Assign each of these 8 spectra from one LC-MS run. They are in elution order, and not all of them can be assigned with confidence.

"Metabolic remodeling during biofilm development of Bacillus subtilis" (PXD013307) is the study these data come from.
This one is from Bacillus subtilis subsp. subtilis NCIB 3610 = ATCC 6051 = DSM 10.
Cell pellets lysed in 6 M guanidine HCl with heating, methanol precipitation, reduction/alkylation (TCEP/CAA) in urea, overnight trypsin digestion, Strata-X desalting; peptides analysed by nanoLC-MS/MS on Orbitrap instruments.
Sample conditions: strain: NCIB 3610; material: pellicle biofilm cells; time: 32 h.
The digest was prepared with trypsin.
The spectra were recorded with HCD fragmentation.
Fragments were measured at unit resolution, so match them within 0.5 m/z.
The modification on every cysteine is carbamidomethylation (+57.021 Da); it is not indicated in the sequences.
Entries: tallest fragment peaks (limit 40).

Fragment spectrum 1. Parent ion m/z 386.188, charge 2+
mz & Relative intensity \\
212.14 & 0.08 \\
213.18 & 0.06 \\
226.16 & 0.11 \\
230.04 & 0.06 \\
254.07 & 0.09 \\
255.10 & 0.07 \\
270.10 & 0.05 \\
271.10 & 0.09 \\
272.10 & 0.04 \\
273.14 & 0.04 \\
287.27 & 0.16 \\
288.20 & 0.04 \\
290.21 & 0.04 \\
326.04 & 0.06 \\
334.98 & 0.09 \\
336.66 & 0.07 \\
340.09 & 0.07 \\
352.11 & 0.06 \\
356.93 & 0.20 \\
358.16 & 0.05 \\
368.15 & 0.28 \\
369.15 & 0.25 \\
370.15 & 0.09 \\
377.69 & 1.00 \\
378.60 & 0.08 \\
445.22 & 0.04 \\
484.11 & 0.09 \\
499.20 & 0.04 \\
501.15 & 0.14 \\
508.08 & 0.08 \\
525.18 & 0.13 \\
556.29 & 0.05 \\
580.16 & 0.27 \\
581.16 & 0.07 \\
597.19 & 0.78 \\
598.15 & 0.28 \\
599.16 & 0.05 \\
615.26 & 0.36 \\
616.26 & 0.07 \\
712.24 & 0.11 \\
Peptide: no confident match

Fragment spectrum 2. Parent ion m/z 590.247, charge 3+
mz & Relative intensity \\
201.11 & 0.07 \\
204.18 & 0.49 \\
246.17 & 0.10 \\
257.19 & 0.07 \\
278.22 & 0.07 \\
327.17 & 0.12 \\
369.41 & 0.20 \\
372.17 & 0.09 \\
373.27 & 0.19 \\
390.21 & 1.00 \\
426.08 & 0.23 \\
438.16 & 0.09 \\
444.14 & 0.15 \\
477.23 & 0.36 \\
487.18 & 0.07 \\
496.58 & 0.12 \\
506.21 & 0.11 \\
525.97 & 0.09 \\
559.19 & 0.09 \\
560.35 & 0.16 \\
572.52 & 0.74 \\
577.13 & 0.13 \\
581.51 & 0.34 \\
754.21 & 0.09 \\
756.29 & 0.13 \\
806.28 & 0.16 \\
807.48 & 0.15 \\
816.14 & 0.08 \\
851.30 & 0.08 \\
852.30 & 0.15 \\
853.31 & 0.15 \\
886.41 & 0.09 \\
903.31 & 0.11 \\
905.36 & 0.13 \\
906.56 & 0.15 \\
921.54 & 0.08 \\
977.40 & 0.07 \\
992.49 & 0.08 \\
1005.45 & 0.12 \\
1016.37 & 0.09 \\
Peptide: no peptide assigned

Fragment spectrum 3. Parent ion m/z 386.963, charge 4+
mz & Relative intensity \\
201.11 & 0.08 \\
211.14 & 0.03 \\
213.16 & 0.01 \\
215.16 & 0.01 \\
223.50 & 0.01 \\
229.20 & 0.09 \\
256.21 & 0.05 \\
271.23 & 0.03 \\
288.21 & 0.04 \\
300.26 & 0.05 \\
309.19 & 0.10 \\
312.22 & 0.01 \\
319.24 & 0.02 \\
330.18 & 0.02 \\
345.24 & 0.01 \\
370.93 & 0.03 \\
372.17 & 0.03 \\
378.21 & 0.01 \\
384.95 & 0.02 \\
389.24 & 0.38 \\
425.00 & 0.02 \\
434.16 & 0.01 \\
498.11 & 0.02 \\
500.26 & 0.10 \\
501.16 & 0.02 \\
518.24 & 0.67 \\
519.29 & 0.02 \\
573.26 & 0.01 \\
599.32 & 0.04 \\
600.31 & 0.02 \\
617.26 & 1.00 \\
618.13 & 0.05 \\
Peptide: not identified

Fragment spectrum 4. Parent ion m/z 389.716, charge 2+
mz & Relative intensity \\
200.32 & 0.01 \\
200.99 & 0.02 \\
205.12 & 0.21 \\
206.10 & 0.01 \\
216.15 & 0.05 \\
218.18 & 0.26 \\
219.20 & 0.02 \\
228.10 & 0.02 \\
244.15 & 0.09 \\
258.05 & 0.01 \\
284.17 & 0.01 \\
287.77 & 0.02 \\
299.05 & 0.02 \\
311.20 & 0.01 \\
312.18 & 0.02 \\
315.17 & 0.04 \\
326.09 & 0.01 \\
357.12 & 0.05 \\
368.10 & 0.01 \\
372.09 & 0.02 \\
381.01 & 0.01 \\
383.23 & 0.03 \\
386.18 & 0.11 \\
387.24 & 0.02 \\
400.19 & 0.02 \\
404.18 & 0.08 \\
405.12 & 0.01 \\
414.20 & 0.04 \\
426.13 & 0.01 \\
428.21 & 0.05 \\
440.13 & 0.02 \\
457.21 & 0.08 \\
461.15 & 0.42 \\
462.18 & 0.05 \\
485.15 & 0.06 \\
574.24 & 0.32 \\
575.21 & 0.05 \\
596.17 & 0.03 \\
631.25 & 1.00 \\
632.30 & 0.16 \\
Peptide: FGLGWAK
Conf.: secure
Modifications: none; From protein: Glutathione-independent formaldehyde dehydrogenase (yycR, Q45604); Location: 335-341; Residues whose order the peaks leave open: A6-K7
Explained peaks: 205.12 [b(2)], 218.18 [y(2)], 287.77 [y(5) 2+], 357.12 [b(4)-H2O], 386.18 [y(3)-H2O], 404.18 [y(3)], 405.12 [y(3) isotope], 461.15 [y(4)], 462.18 [y(4) isotope], 574.24 [y(5)], 575.21 [y(5) isotope], 631.25 [y(6)]

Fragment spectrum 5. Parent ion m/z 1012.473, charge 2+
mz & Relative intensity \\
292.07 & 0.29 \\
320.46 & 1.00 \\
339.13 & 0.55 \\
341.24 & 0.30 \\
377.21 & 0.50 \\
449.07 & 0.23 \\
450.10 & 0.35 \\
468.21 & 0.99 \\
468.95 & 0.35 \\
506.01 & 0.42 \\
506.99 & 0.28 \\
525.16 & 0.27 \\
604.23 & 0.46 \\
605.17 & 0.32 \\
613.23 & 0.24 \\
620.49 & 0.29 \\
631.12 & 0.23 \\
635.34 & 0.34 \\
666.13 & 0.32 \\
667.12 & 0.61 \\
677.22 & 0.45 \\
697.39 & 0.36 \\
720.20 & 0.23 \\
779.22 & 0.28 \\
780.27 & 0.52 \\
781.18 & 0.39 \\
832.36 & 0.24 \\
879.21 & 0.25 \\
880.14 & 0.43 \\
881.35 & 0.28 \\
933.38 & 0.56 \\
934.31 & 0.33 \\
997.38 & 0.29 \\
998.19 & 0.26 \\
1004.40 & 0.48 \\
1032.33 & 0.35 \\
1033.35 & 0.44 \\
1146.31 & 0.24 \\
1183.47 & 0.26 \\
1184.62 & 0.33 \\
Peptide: no peptide assigned

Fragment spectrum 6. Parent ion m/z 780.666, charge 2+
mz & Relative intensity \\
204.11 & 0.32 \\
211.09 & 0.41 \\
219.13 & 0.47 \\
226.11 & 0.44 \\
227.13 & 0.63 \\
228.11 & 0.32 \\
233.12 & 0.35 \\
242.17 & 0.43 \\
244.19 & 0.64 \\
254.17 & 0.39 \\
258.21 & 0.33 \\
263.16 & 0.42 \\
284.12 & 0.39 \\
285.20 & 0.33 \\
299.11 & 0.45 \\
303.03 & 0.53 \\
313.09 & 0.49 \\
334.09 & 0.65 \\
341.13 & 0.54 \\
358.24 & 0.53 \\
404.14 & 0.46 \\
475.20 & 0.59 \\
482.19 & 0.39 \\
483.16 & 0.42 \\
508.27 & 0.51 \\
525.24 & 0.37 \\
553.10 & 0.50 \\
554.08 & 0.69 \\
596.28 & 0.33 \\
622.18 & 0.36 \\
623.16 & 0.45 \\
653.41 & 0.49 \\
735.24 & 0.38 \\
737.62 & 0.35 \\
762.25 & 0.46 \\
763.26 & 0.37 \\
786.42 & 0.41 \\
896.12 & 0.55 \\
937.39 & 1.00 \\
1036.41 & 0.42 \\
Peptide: none found

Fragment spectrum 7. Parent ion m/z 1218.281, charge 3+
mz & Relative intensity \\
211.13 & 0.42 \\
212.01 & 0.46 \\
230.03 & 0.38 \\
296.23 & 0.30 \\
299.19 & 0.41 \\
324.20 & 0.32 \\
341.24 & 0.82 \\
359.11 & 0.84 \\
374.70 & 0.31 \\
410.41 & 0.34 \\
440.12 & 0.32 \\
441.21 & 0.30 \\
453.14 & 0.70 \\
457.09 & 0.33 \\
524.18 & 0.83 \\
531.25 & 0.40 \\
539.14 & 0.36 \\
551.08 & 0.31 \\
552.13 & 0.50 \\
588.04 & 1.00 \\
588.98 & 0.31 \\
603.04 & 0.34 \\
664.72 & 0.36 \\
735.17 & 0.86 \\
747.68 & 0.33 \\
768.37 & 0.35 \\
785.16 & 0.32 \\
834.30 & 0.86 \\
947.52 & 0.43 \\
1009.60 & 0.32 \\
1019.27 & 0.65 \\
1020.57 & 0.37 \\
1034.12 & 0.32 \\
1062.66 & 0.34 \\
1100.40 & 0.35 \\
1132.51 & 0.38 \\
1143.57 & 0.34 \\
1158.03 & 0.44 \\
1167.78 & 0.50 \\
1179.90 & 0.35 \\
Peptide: QTEPIIEASPWGTDGGLLYHAGDTPVIVFGPGETK
Conf.: probable
Modifications: none; From protein: Uncharacterized metallohydrolase YodQ (yodQ, O34984); Location: 357-391; Residues whose order the peaks leave open: Q1-T2, P4-T24, P25-V26, P31-K35
Explained peaks: 230.03 [b(2)], 359.11 [b(3)], 531.25 [y(5)], 588.04 [y(6)], 588.98 [y(6) isotope], 735.17 [y(7)], 834.30 [y(8)], 947.52 [y(9)], 1143.57 [y(11)]

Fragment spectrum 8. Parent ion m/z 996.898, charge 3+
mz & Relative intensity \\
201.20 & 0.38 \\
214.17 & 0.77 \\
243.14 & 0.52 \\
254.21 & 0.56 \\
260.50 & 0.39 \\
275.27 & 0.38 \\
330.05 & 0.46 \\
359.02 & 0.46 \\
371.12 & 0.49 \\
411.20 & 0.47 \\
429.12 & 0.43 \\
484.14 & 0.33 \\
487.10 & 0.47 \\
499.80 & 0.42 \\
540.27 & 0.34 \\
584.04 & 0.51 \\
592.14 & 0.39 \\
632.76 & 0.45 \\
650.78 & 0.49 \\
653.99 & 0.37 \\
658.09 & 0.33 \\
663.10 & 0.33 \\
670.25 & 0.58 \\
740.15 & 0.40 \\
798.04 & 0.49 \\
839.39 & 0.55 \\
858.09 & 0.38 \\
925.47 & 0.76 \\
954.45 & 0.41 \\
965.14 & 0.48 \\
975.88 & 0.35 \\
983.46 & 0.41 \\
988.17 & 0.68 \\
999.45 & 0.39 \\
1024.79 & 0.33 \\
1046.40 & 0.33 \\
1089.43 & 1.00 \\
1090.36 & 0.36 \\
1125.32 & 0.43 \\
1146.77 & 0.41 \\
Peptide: unassigned